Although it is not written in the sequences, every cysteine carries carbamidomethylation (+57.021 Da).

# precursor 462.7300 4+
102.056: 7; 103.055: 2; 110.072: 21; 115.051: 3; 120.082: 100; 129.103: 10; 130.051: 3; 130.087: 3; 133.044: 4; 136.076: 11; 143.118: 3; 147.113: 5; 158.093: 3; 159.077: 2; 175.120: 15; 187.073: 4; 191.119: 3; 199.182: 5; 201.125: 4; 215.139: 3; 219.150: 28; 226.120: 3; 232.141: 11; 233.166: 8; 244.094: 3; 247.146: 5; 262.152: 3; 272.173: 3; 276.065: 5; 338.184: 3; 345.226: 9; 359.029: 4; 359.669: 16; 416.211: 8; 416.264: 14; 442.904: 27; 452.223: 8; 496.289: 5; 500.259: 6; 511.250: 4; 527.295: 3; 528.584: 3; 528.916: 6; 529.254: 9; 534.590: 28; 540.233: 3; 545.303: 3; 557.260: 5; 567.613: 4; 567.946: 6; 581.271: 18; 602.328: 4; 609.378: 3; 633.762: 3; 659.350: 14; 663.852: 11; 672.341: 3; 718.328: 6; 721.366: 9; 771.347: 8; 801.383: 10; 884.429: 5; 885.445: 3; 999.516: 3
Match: FVCDIRPEIHENYR 99%
Modifications: only the fixed ones
Chemical formula: C81H122N24O24S
Precursor error: +6.7 ppm
Cleavages seen: 11 of 13
From protein: V-type proton ATPase subunit G 1 (ATP6V1G1, O75348)
Neutral mass: 1846.891 Da
What each peak is: y_1 (175.12); y_2 (338.18); y_3 (452.22); y_4 (581.27); y_5 (718.33); y_5^2 (359.67); y_6^2 (416.21); y_8^2 (529.25); y_10^2 (663.85); y_10^3 (442.90); y_11^2 (721.37); y_12^2 (801.38); y_12^3 (534.59); y_13^3 (567.61); b_2 (247.15); y_1-17 (158.09); a_2 (219.15); int(EN) (244.09); int(CD) (276.07); int(IRPE) (496.29); immonium E (102.06); immonium H (110.07); immonium F (120.08); immonium C(cam) (133.04); immonium Y (136.08); y_13^3 13C (567.95)

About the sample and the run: Organism(s): Homo sapiens. Sample conditions: material: colorectal tissue, microdissected cells (FFPE); clinical group: cancer. MS/MS fragmentation: HCD.